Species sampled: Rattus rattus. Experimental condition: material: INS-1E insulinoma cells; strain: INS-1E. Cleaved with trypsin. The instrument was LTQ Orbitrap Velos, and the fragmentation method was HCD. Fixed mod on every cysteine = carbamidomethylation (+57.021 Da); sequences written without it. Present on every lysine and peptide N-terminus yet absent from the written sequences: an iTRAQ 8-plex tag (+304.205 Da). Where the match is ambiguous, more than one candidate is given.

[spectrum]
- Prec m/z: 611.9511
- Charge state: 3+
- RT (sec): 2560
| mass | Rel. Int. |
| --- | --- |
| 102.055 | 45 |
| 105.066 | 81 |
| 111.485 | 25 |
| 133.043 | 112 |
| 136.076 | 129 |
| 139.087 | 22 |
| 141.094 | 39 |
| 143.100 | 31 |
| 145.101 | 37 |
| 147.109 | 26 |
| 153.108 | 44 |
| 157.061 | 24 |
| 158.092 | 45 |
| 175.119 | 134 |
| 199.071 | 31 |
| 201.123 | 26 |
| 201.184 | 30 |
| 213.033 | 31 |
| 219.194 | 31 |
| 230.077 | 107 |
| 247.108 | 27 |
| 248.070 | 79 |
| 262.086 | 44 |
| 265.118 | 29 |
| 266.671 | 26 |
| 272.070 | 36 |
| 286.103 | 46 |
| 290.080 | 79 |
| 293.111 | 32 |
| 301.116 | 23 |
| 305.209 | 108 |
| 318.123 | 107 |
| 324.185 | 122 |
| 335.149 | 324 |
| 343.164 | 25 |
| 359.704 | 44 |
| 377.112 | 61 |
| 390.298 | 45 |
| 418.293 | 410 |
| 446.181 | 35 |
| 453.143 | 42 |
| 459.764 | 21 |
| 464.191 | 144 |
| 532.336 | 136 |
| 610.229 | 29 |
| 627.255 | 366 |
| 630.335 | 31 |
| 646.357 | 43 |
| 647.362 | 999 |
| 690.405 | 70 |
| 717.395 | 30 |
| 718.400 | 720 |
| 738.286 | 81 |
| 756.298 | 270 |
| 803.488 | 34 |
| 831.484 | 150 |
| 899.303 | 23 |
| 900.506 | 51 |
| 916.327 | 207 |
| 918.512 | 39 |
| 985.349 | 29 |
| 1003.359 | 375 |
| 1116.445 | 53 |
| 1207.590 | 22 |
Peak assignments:
m/z 102.055: Imm-E
m/z 133.043: Imm-C(cam)
m/z 136.076: Imm-Y
m/z 158.092: y1-NH3
m/z 175.119: y1
m/z 201.123: internal LS
m/z 230.077: internal ND
m/z 248.070: internal SC
m/z 262.086: internal CE-CO
m/z 265.118: internal EY-CO
m/z 272.070: internal CE-H2O
m/z 290.080: internal CE
m/z 293.111: internal EY
m/z 301.116: internal NDA
m/z 305.209: cleaved tag
m/z 318.123: y2-NH3
m/z 335.149: y2
m/z 377.112: internal SCE
m/z 390.298: a1
m/z 418.293: b1
m/z 446.181: y3-H2O
m/z 453.143: internal CEY
m/z 464.191: y3
m/z 532.336: b2
m/z 610.229: y4-NH3
m/z 627.255: y4
m/z 630.335: b3-NH3
m/z 647.362: b3
m/z 690.405: a4
m/z 718.400: b4
m/z 738.286: y5-H2O
m/z 756.298: y5
m/z 803.488: a5
m/z 831.484: b5
m/z 899.303: y6-NH3
m/z 900.506: b6-H2O
m/z 916.327: y6
m/z 918.512: b6
m/z 985.349: y7-H2O
m/z 1003.359: y7
m/z 1116.445: y8
m/z 1207.590: b8
First choice: INDALSCEYECR
Estimated confidence: secure
Modified residues: only the fixed ones
Chemical formula: C68[13C]7H120N21[15N]O27S2
Share of listed intensity explained: 88%
Bond coverage: 11 of 11
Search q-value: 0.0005
Measured neutral mass: 1832.831 Da